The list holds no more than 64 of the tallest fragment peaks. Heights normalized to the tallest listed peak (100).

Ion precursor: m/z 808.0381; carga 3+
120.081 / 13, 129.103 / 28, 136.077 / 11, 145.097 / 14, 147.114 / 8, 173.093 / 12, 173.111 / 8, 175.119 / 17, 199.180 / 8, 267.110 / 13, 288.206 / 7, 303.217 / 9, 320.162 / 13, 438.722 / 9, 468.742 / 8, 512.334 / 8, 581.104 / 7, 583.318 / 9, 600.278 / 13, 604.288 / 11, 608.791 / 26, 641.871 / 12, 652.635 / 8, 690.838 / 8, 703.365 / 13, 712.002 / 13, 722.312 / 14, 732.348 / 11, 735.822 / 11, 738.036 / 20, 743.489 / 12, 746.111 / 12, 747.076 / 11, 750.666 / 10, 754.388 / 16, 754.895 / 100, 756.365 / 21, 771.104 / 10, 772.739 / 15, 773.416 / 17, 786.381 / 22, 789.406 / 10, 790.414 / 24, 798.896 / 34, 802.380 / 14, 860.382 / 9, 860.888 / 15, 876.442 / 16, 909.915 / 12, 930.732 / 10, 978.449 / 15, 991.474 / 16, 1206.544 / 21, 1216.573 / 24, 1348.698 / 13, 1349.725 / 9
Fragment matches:
- 147.114: y1
- 303.217: y2
- 789.406: y5
- 876.442: y6
- 438.722: y6++
- 991.474: y7
- 1216.573: y9
- 608.791: y9++
- 860.382: y13++
- 909.915: y14++
- 978.449: y15++
- 173.093: b2
- 320.162: b3
- 604.288: b5
- 703.365: b6
- 1206.544: b10
- 129.103: y1-H2O
- 600.278: y9-NH3++
- 145.097: a2
- 802.380: p-NH3+++
- 120.081: imm F
- 860.888: y13++ isotope
Assignment: TAFFHVC[+57.0215]TQNPQDSQWD[+57.0215]RK - medium
Precursor neutral mass: 2421.092 Da

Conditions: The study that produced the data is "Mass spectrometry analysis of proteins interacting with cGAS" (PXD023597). In terms of species, the sample is from Homo sapiens. The study looks for proteins that associate with the DNA sensor cGAS. HEK293A cells expressing SFB-tagged cGAS or an empty vector, infected with HSV-1 or mock-infected, were used for S-protein pull-down followed by mass spectrometry. PCBP2 was then followed up as a negative regulator of cGAS activity. Sample conditions: strain: HEK293A; material: cell lysate immunoprecipitate; extract: S-protein agarose pull-down, SDS-PAGE gel slices, trypsin digest. Digestion: trypsin. The peptide ions were fragmented by HCD; the mass spectrometer was LTQ Orbitrap Elite.